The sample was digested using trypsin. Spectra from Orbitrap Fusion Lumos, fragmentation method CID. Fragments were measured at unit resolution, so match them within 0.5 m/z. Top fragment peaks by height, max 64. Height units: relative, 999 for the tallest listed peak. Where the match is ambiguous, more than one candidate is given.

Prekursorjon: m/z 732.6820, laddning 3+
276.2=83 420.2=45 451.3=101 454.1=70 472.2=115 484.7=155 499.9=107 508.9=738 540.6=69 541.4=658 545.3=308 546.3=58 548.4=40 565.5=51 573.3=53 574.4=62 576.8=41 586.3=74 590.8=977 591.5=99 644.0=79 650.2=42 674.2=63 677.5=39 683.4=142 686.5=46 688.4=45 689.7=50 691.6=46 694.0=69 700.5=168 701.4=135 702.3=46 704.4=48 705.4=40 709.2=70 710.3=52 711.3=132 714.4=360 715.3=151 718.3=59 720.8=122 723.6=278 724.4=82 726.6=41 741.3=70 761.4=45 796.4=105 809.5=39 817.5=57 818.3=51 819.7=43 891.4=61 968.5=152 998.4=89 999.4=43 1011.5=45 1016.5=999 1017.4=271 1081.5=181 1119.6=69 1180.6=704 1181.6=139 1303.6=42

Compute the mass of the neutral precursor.
The value is 2195.024 Da, the product of (m/z − 1.00728) and 3.

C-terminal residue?
It is arginine (R).

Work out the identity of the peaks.
y2 +TR 276.2, y5 +PGD 545.3, y7 +SE 761.4, y10 +PTG 1016.5, y10^2 508.9, b5 968.5, b5^2 484.7, b6 +L 1081.5, b6^2 541.4, b7 +V 1180.6, b7^2 590.8, b10^2 +PTG 718.3, b16^2 1011.5, y9-H2O^2 451.3, y10-H2O^2 499.9, b12-H2O^2 817.5, y5 isotope 546.3, y10 isotope 1017.4, b7 isotope 1181.6

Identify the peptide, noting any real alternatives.
(tmtpro)-EM(ox)EEELVPTGSEPGDTR [very strong, 99%]

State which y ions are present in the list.
y2, y5, y7 and y10.